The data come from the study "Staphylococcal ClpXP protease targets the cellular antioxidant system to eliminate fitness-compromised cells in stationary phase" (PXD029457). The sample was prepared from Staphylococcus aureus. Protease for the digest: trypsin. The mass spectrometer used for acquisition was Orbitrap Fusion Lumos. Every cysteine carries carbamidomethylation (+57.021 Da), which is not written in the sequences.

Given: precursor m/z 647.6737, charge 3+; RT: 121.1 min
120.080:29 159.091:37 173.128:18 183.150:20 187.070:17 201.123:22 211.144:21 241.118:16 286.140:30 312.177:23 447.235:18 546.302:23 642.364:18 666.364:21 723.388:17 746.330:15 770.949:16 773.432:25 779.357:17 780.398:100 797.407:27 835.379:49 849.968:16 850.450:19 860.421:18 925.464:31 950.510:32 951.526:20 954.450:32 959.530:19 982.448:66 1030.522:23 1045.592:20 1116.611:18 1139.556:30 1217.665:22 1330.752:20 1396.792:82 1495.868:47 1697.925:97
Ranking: unassigned
Neutral mass: 1939.999 Da